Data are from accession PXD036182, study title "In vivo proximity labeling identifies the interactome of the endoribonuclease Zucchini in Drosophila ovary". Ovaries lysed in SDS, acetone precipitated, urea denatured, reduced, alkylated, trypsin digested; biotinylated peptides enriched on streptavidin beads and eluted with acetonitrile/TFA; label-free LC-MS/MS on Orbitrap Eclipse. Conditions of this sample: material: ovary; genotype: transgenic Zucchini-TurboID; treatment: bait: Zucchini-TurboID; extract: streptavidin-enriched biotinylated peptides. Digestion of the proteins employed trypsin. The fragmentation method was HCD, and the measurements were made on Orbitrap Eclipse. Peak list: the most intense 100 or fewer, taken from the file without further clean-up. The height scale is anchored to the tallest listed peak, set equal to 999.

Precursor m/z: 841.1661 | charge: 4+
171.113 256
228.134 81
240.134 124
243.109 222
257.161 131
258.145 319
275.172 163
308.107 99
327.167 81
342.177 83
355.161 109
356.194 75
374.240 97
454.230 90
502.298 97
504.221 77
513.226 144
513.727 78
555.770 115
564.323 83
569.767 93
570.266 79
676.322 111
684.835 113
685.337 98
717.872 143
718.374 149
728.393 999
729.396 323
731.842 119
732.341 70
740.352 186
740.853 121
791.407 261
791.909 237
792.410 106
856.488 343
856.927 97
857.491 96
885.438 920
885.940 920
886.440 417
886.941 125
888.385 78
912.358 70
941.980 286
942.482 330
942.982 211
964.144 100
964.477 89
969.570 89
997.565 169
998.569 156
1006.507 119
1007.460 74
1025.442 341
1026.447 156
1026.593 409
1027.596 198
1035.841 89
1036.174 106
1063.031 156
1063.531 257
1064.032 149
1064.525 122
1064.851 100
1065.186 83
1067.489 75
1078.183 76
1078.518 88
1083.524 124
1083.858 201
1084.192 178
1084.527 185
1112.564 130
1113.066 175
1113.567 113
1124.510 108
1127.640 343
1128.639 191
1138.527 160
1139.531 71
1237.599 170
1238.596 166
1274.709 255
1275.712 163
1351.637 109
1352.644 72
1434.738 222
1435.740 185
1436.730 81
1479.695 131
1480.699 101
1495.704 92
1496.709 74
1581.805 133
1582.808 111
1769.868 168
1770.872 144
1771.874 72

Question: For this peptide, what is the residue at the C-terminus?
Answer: K, that is, lysine.

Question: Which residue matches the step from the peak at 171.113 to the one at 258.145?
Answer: For a gap of 87.032, the match is serine (S), with residue mass 87.032.

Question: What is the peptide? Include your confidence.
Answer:
1. LGSSQNWDHIVNQIGMFC[Carbamidomethyl]FTGLKPEQVQK | 0.99

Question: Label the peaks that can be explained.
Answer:
* 171.113 = b2
* 228.134 = int(QV)
* 240.134 = b3-H2O
* 243.109 = int(QN)
* 257.161 = y2-H2O
* 258.145 = b3
* 275.172 = y2
* 308.107 = int(FC[Carbamidomethyl])
* 327.167 = b4-H2O
* 342.177 = int(VNQ)
* 355.161 = int(PEQ)
* 356.194 = int(NQI)
* 374.240 = y3
* 454.230 = int(PEQV)
* 502.298 = y4
* 504.221 = b9-H2O^2+
* 513.226 = b9^2+
* 513.727 = b9^2+ 13C
* 564.323 = y10^2+
* 569.767 = b10^2+
* 570.266 = b10^2+ 13C
* 676.322 = b12^2+
* 717.872 = y12^2+
* 718.374 = y12^2+ 13C
* 728.393 = y6
* 729.396 = y6 13C
* 731.842 = b13-NH3^2+
* 732.341 = b13-NH3^2+ 13C
* 740.352 = b13^2+
* 740.853 = b13^2+ 13C
* 791.407 = y13^2+
* 791.909 = y13^2+ 13C
* 792.410 = y13^2+ 13C2
* 856.488 = y7
* 856.927 = y14^2+
* 857.491 = y7 13C
* 885.438 = y15^2+
* 885.940 = y15^2+ 13C
* 886.440 = y15^2+ 13C2
* 886.941 = y15^2+ 13C3
* 888.385 = b8
* 941.980 = y16^2+
* 942.482 = y16^2+ 13C
* 942.982 = y16^2+ 13C2
* 969.570 = y8
* 1025.442 = b9
* 1026.447 = b9 13C
* 1026.593 = y9
* 1027.596 = y9 13C
* 1063.031 = y18^2+
* 1063.531 = y18^2+ 13C
* 1064.032 = y18^2+ 13C2
* 1064.525 = y18^2+ 13C3
* 1083.524 = y28^3+
* 1083.858 = y28^3+ 13C
* 1084.192 = y28^3+ 13C2
* 1084.527 = y28^3+ 13C3
* 1112.564 = y19^2+
* 1113.066 = y19^2+ 13C
* 1113.567 = y19^2+ 13C2
* 1127.640 = y10
* 1128.639 = y10 13C
* 1138.527 = b10
* 1139.531 = b10 13C
* 1237.599 = b11
* 1238.596 = b11 13C
* 1274.709 = y11
* 1275.712 = y11 13C
* 1351.637 = b12
* 1352.644 = b12 13C
* 1434.738 = y12
* 1435.740 = y12 13C
* 1479.695 = b13
* 1480.699 = b13 13C
* 1581.805 = y13
* 1582.808 = y13 13C
* 1769.868 = y15
* 1770.872 = y15 13C
* 1771.874 = y15 13C2

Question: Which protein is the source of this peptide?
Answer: Aspartate aminotransferase (Got2-RA, H5V866), residues 367 to 395; the same sequence is also encoded elsewhere (other genes: 1).

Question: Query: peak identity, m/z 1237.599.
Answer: The ion b11 gives the peak at m/z 1237.599; it corresponds to the first 11 residues (LGSSQNWDHIV), charge 1+.

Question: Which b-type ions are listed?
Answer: b2, b3, b8, b9, b10, b11, b12 and b13.